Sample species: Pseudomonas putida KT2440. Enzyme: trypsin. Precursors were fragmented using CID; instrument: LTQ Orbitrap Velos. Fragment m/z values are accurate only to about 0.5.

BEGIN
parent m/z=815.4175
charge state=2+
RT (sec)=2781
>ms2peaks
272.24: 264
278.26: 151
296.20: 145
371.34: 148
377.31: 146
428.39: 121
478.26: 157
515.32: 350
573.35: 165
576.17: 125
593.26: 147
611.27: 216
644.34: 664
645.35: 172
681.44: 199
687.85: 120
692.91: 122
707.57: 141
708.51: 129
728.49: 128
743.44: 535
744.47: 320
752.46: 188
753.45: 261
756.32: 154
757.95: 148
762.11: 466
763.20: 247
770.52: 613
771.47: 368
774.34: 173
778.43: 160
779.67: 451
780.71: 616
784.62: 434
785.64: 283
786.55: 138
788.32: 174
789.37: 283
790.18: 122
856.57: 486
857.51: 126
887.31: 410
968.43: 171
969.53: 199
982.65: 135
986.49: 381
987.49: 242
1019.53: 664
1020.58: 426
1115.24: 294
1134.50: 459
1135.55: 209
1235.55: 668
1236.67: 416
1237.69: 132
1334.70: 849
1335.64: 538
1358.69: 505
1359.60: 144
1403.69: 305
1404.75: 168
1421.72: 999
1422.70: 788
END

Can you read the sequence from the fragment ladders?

Precursor neutral mass is 1628.820 Da (m/z 815.4175, charge state 2+).

In the y series, reading runs from the C-terminus and begins at water plus a proton (19.018):
y2 272.24: +253.22 = a gap consistent with P + R
y3 371.34: +99.10 = V
y4 428.39: +57.05 = G
y5 515.32: +86.93 = S
y6 644.34: +129.02 = E
y7 743.44: +99.10 = V
y8 856.57: +113.13 = L/I
y9 1019.53: +162.96 = Y
y10 1134.50: +114.97 = D
y11 1235.55: +101.05 = T
y12 1334.70: +99.15 = V
y13 1421.72: +87.02 = S
Going from the last y ion to the whole peptide (MH+): 208.11 = a gap consistent with A + H

b series read N-terminus first; origin at a proton (1.007):
b 296.20: +295.19 = a gap (residues unknown)
b 611.27: +315.07 = a gap consistent with E + W
b 774.34: +163.07 = Y
b 887.31: +112.97 = L/I
b 986.49: +99.18 = V
b 1358.69: +372.20 = perhaps W + W
From the final b ion to the full peptide (MH+, water subtracted): 253.13 = a gap consistent with P + R

Combined: [208.11 Da]SVTDYLVESGV[253.22 Da]. These steps give only the mass of each gap. L stands for leucine or isoleucine, which have the same mass.

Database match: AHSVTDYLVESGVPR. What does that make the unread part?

AH accounts for the 208.11 gap (calc. 208.096).
PR accounts for the 253.22 gap (calc. 253.154).
The whole peptide comes to 1628.816 Da, against 1628.820 measured.

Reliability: probable, 90%
Fragment annotation:
272.24  y2
278.26  b3-H2O
296.20  b3
371.34  y3
377.31  b4-H2O
428.39  y4
478.26  b5-H2O
515.32  y5
593.26  b6-H2O
611.27  b6
644.34  y6
645.35  y6 M+1
728.49  b14(2+)
743.44  y7
744.47  y7 M+1
756.32  b7-H2O
774.34  b7
856.57  y8
857.51  y8 M+1
887.31  b8
968.43  b9-H2O
986.49  b9
987.49  b9 M+1
1019.53  y9
1020.58  y9 M+1
1134.50  y10
1135.55  y10 M+1
1235.55  y11
1236.67  y11 M+1
1334.70  y12
1335.64  y12 M+1
1358.69  b13
1359.60  b13 M+1
1421.72  y13
1422.70  y13 M+1